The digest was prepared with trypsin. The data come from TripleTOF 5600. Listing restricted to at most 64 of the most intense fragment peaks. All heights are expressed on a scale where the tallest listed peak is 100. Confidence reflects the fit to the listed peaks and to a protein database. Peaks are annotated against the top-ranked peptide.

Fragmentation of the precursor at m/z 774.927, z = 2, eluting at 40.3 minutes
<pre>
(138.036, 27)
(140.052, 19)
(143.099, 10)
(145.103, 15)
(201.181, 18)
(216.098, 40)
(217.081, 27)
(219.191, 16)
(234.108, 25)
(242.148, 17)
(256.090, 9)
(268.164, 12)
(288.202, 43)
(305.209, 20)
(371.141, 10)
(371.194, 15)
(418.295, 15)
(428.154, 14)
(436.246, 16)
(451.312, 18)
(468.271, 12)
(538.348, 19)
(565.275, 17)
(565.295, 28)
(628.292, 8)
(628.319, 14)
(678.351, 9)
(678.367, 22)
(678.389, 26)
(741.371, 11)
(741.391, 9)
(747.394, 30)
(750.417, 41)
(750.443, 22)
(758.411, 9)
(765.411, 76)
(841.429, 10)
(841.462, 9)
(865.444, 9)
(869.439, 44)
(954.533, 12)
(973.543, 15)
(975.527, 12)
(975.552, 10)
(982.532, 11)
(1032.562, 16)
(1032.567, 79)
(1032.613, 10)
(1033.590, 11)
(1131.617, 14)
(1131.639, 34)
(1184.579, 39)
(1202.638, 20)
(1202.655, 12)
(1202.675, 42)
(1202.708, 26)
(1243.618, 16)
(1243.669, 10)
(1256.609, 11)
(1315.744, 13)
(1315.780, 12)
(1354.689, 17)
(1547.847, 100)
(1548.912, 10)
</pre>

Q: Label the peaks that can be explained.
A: y2 (234.108), b1 (436.246), b2 (565.295), b3 (678.389), b4 (765.411), b6 (975.552), b7 (1032.567), b8 (1131.639), b9 (1202.675), b10 (1315.744), y2-H2O (216.098), y2-NH3 (217.081), b4-H2O (747.394), internal PLG (268.164)

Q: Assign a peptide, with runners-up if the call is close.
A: (+304.21)-MEISPLGVAIQS
Probability correct: 99%
Runners-up: n/a

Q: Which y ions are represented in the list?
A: y2.

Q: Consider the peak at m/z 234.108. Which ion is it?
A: It is y2 at m/z 234.108: the last 2 residues (QS), charge 1+.

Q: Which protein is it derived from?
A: asparagine synthase (glutamine-hydrolyzing) (Ahy_A01g004386, A0A445EVY7), residues 621 to 632 (shared; other genes: 1).